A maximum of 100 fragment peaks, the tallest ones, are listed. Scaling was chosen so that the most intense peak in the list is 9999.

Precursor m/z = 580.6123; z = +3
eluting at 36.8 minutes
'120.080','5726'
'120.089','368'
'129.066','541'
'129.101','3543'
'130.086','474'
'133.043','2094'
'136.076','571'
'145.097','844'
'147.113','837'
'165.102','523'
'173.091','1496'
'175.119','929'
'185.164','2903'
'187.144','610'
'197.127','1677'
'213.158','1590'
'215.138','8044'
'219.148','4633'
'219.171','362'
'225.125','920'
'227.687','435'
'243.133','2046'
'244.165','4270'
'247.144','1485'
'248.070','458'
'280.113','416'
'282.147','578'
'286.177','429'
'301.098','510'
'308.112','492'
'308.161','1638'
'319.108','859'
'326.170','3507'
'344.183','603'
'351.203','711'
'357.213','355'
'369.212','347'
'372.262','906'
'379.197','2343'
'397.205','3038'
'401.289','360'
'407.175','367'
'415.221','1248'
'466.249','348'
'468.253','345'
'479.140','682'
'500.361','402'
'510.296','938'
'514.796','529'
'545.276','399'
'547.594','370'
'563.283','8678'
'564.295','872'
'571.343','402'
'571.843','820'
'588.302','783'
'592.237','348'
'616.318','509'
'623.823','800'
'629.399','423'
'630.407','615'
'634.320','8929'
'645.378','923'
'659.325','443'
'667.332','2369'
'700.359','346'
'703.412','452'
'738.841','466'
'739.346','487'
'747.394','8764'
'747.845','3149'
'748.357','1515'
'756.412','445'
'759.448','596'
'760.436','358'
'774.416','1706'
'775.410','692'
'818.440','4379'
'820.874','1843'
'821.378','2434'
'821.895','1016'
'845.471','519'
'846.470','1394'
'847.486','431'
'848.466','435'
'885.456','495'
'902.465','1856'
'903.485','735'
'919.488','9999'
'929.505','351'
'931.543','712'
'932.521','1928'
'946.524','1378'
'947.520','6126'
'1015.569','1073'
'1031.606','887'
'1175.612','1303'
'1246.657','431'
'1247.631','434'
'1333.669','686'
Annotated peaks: 120.080: immonium F | 219.148: a2 | 244.165: y2 | 129.101: y1-H2O | 821.378: y13^2+i | 667.332: y11^2 | 379.197: y6-NH3^2 | 133.043: immonium C(cam) | 902.465: y7 | 820.874: y13^2 | 774.416: y6 | 247.144: b2 | 1175.612: y9 | 1015.569: y8 | 645.378: y5 | 372.262: y3 | 319.108: internal C(cam)SA | 147.113: y1 | 623.823: y10^2 | 588.302: y9^2 | 1333.669: y11 | 479.140: internal C(cam)SAC(cam) | 301.098: internal C(cam)SA-H2O | 885.456: y7-NH3 | 739.346: y12-NH3^2+i | 130.086: y1-NH3 | 738.841: y12-NH3^2 | 756.412: y6-H2O | 547.594: y13^3 | 407.175: b3
Interpretation: VFC(cam)SAC(cam)LQEC(cam)LKPK
Confidence: 99%
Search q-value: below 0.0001
From protein: E3 ubiquitin-protein ligase RNF114 (RNF114, Q9Y508)
Protein's organism: Homo sapiens
Termini: one end was not made by the enzyme
Order not shown by the fragments: C10-L11

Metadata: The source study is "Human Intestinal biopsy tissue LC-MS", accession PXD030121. The biological material was derived from Homo sapiens. The sample: material: colon biopsy tissue; clinical group: severe ulcerative colitis; treatment: none (no infliximab history). Enzyme used for proteolysis: trypsin. Instrument: Orbitrap Exploris 480, HCD.